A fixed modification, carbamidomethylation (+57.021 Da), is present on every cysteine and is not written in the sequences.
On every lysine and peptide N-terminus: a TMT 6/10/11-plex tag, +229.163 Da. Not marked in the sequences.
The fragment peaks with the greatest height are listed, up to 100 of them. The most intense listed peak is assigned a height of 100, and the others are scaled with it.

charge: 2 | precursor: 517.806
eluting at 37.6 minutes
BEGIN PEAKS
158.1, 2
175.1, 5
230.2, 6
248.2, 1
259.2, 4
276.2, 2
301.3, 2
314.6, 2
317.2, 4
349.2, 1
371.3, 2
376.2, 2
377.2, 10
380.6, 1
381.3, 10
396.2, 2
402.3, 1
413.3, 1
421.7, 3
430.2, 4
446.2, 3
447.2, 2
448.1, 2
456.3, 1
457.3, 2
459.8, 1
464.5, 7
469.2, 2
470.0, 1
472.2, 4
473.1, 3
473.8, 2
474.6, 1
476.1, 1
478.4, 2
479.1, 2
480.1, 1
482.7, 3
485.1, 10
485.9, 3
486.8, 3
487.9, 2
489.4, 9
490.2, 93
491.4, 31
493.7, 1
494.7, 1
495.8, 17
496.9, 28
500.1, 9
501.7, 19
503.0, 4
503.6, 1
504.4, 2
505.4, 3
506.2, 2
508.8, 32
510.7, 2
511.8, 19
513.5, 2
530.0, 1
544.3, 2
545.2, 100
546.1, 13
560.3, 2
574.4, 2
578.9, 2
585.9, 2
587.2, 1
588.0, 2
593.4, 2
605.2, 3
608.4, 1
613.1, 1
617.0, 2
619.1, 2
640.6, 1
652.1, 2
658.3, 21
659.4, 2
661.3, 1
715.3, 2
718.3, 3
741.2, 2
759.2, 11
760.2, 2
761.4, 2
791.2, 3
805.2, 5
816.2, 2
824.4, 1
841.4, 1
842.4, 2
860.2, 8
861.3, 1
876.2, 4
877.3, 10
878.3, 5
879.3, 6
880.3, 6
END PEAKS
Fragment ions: 175.1 y(1) | 377.2 y(3) | 490.2 y(4) | 605.2 y(5) | 718.3 y(6) | 317.2 b(1) | 430.2 b(2) | 545.2 b(3) | 658.3 b(4) | 759.2 b(5) | 472.2 y(4)-H2O | 842.4 b(6)-H2O | 508.8 p-H2O²⁺ | 491.4 y(4) 13C | 546.1 b(3) 13C | 659.4 b(4) 13C | 760.2 b(5) 13C
Candidate peptides: {"SLDLTTR": "almost certain, 99%"}
Chemical formula: C41[13C]4H80N11[15N]O15 | Calculated mass: 1033.5971 Da | Protein: Rho guanine nucleotide exchange factor 11 (Arhgef11, Q68FM7) | Taxon: Mus musculus | Precursor neutral mass: 1033.597 Da

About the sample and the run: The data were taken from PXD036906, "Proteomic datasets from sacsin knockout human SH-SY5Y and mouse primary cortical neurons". Origin (species): Mus musculus. Digested with trypsin. The data were collected using CID fragmentation. Low-resolution MS/MS; allow 0.5 m/z on fragment masses.